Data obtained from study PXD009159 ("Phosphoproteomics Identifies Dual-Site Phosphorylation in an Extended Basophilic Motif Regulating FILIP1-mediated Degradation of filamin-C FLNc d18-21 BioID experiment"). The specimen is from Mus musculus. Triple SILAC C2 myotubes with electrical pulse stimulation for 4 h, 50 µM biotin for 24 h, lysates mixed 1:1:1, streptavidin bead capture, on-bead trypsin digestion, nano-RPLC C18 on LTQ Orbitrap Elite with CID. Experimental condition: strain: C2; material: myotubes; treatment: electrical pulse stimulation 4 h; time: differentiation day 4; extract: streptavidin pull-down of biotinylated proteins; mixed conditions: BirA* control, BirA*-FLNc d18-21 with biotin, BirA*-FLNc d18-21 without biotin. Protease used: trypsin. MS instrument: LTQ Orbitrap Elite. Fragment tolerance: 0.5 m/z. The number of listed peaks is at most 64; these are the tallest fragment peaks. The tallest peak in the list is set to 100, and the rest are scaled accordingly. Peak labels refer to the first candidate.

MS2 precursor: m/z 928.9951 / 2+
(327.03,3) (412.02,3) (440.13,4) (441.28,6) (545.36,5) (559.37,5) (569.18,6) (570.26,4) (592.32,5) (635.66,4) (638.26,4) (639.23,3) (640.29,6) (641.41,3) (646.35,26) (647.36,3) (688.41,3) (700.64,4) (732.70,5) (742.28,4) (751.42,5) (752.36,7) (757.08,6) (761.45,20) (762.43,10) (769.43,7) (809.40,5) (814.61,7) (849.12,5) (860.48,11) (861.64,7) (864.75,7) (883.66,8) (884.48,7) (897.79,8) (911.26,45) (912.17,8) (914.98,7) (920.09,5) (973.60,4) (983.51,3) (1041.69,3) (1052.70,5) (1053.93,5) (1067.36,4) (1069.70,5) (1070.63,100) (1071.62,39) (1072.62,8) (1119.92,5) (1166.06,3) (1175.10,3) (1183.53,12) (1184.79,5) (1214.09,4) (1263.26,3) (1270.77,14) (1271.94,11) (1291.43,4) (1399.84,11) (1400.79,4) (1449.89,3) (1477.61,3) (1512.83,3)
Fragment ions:
1070.63 → y9
1071.62 → y9 13C
646.35 → y5 or a6
761.45 → y6
1270.77 → y11
1183.53 → y10 or a11
860.48 → y7
1399.84 → y12
1271.94 → y11 13C
762.43 → y6 13C
884.48 → b8
861.64 → y7 13C
769.43 → b7-H2O
757.08 → y13++
441.28 → b4-NH3
920.09 → precursor-H2O++
545.36 → y4
1052.70 → y9-H2O
559.37 → a5
973.60 → y8
1400.79 → y12 13C
1512.83 → y13
1449.89 → b13
Suggested sequence: ETNLESLPLVDTHSK[Label:13C(6)15N(2)]R[Label:13C(6)15N(4)], 99%
PTMs: a heavy SILAC label on K15 and a heavy SILAC label on R16; Elemental formula: C66[13C]12H131N17[15N]6O28; Calculated mass: 1855.9759 Da; Explained intensity: 58%; Cleavages seen: 9 of 15; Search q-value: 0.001; Protein match: Vimentin (Vim, P20152); Position in protein: 425-440; Protein's organism: Mus musculus; Residues whose order the peaks leave open: E1-N3, S6-L7, D11-T12, S14-R16